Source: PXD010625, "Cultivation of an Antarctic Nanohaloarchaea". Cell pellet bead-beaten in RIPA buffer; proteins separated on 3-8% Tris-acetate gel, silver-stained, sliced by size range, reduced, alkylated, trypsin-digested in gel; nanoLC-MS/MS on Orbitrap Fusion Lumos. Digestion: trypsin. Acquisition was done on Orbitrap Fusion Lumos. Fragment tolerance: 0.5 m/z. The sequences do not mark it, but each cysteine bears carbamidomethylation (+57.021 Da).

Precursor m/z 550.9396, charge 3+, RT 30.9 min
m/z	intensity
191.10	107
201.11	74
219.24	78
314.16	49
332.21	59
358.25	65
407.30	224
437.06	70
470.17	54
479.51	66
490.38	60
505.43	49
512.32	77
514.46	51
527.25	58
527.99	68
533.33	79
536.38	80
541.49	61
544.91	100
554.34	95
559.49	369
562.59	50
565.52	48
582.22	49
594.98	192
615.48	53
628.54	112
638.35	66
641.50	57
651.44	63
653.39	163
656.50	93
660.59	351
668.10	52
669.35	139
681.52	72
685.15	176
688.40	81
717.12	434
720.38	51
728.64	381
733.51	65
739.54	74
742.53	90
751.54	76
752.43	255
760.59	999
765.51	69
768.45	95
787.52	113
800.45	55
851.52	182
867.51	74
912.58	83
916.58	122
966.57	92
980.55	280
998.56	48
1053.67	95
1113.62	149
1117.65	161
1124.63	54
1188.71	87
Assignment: MSIMAHEVVVM(ox)PYK, probability 0.99
Calculated mass: 1649.7979 Da
Precursor mass error: -0.6 ppm
Bond coverage: 11 of 13
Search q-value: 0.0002
Observed mass: 1649.797 Da
Explained peaks:
m/z 191.10: a2+
m/z 201.11: b2-H2O+
m/z 219.24: b2+
m/z 314.16: b3-H2O+
m/z 332.21: b3+
m/z 407.30: y3+
m/z 536.38: y4-H2O+
m/z 544.91: precursor-H2O+++
m/z 554.34: y4+
m/z 559.49: y9++
m/z 594.98: y10++
m/z 651.44: y11-H2O++
m/z 653.39: y5+
m/z 660.59: y11++
m/z 717.12: y12++
m/z 751.54: y13-H2O++
m/z 752.43: y6+
m/z 760.59: y13++
m/z 800.45: b7+
m/z 851.52: y7+
m/z 980.55: y8+
m/z 998.56: b9+
m/z 1117.65: y9+
m/z 1188.71: y10+